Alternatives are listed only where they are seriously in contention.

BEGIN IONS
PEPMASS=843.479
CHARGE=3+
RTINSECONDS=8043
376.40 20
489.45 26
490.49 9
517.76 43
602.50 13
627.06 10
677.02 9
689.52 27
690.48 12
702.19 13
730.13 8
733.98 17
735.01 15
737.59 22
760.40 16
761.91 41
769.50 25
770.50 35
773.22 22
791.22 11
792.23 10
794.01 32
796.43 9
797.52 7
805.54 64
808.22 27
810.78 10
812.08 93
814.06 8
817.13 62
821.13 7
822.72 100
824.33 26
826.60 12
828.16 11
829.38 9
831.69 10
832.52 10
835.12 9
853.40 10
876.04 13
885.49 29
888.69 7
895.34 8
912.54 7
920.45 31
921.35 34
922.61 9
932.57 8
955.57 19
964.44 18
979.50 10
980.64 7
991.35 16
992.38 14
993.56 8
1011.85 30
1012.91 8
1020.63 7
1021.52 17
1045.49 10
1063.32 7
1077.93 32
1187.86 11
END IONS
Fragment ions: [(376.40, "y_1"), (489.45, "y_2"), (602.50, "y_3"), (689.52, "y_4"), (517.76, "b_5^2"), (677.02, "b_8^2"), (733.98, "b_9^2"), (769.50, "b_10^2"), (964.44, "b_14^2"), (1020.63, "b_15^2"), (876.04, "b_12-18^2"), (1011.85, "b_15-18^2"), (760.40, "y_5 or b_10-18^2"), (920.45, "y_6 or b_13^2"), (490.49, "y_2 13C"), (690.48, "y_4 13C")]
Match: [+229.1629]-K[+229.1629]LAFDM[+15.9949]ATNAAC[+57.0215]ASLLK[+229.1629]
Est. probability: 99%
Lower-ranked matches: -
Modified residues: a TMT 6/10/11-plex tag on the N-terminus, a TMT 6/10/11-plex tag on K1, oxidation on M6, carbamidomethylation on C12 and a TMT 6/10/11-plex tag on K17; Chemical formula: C103[13C]12H193N24[15N]3O31S2; Intensity explained: 25%; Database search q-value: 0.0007; Species: Homo sapiens; Order not shown by the fragments: K1-D5, M6-T8, A11-A13

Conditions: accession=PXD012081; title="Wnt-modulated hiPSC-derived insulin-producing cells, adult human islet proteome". This one is from Homo sapiens. Cells and islets lysed, FASP digestion, TMT 11-plex labelling, offline basic pH reversed-phase fractionation into 12 fractions; nanoLC (Accucore C18, 2.5 h gradient) on Orbitrap Fusion with multi-notch SPS-MS3 quantification. Conditions of this sample: run type: fraction series; material: hiPSC-derived pancreatic endocrine cells and adult pancreatic islets (mixed in TMT pool); extract: basic pH reversed-phase peptide fraction. The digest was prepared with trypsin. Fragmentation was carried out by CID, with Orbitrap Fusion as the instrument. Fragment masses are of low resolution, good to about 0.5 m/z.